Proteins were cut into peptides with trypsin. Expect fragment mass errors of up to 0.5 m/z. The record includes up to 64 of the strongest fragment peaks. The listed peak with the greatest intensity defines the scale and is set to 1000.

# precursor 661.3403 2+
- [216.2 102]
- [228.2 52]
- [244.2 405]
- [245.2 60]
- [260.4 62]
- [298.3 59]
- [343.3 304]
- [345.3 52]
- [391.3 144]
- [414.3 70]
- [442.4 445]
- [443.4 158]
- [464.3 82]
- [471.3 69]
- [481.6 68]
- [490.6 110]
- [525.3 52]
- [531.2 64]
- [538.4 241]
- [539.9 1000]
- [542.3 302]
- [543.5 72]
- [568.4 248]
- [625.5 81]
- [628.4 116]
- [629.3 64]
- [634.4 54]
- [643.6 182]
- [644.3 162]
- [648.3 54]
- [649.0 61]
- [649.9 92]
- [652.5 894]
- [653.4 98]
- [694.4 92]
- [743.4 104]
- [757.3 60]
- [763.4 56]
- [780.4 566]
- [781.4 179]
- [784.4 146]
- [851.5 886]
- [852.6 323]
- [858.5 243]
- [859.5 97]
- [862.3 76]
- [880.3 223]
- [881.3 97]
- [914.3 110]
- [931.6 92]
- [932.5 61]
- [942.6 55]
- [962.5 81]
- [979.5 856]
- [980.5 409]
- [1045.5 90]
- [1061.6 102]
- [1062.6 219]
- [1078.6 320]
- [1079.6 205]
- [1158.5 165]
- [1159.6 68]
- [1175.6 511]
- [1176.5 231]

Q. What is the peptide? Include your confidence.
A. GWVQAQNFMIK [0.99]

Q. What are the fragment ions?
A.
260.4: y2
391.3: y3
538.4: y4
780.4: y6
851.5: y7
979.5: y8
490.6: y8(2+)
1078.6: y9
539.9: y9(2+)
244.2: b2
343.3: b3
471.3: b4
542.3: b5
784.4: b7
931.6: b8
1062.6: b9
1175.6: b10
634.4: y5-H2O
763.4: y6-NH3
962.5: y8-NH3
1061.6: y9-NH3
525.3: b5-NH3
1045.5: b9-NH3
1158.5: b10-NH3
216.2: a2
543.5: b5 13C
781.4: y6 13C
852.6: y7 13C
932.5: b8 13C
980.5: y8 13C
1079.6: y9 13C
1159.6: b10-NH3 13C
1176.5: b10 13C

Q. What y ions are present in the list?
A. y2, y3, y4, y6, y7, y8 and y9.

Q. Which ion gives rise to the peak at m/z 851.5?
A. Ion y7 is the peak at m/z 851.5: the last 7 residues (AQNFMIK), charge 1+.

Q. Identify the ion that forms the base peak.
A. The ion y9(2+) gives the peak at m/z 539.9; it corresponds to the last 9 residues (VQAQNFMIK), charge 2+.

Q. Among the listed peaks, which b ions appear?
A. b2, b3, b4, b5, b7, b8, b9 and b10.